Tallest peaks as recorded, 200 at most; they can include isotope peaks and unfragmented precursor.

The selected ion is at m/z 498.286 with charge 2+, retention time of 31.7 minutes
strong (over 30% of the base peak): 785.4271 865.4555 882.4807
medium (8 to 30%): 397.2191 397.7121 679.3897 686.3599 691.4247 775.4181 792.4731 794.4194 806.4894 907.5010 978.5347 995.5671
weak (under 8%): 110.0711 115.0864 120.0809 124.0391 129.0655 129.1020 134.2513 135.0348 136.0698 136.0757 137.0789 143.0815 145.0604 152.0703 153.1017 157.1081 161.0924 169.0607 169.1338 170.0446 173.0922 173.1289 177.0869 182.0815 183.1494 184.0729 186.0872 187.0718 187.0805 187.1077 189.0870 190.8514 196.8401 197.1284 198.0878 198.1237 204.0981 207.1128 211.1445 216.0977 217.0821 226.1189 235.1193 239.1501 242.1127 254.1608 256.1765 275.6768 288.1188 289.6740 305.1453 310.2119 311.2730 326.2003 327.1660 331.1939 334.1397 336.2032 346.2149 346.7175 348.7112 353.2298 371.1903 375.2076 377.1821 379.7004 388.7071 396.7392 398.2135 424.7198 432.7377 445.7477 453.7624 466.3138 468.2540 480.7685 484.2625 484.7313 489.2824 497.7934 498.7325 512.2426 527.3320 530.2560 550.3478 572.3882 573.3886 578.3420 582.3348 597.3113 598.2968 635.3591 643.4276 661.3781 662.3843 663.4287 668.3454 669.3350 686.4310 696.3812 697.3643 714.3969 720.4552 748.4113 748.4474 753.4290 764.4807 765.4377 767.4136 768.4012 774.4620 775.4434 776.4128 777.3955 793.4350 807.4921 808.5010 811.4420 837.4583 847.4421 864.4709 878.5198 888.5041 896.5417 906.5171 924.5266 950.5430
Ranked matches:
  LPVRPQTNA: 99%
Modified residues: none | Elemental formula: C43H74N14O13 | Cleavages seen: 7 of 8 | Taxon: Homo sapiens | Measured neutral mass: 994.557 Da
Peak assignments:
- y2, 204.0981
- y3, 305.1453
- y5, 530.2560
- y6, 686.3599
- y7, 785.4271
- y8, 882.4807
- b2, 211.1445
- b3, 310.2119
- b4, 466.3138
- b6, 691.4247
- b6++, 346.2149
- b7, 792.4731
- b7++, 396.7392
- b8, 906.5171
- b8++, 453.7624
- y2-H2O, 186.0872
- y2-NH3, 187.0718
- y3-NH3, 288.1188
- y5-H2O, 512.2426
- y6-H2O, 668.3454
- y6-NH3, 669.3350
- y7-H2O, 767.4136
- y7-NH3, 768.4012
- y8-H2O, 864.4709
- y8-NH3, 865.4555
- y8-H2O++, 432.7377
- b7-H2O, 774.4620
- b7-NH3, 775.4434
- b8-H2O, 888.5041
- a2, 183.1494
- a6, 663.4287
- a7, 764.4807
- a8, 878.5198
- precursor-H2O++, 489.2824
- precursor, 995.5671
- PV-CO internal, 169.1338
- PV internal, 197.1284
- TN-H2O internal, 198.0878
- PQ-CO internal, 198.1237
- TN internal, 216.0977
- PQ internal, 226.1189
- RP internal, 254.1608
- VR internal, 256.1765
- PQT internal, 327.1660
- PVR internal, 353.2298
- PVRPQ internal, 578.3420
- PVRPQT internal, 679.3897

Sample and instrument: The sample under study is from Homo sapiens. Sample details: material: primary tumor tissue (colon); clinical group: colorectal adenocarcinoma; extract: HLA class I peptides (W6/32 immunoprecipitation). No digest: the peptides were measured without adding a protease. The spectra were recorded on Orbitrap Ascend.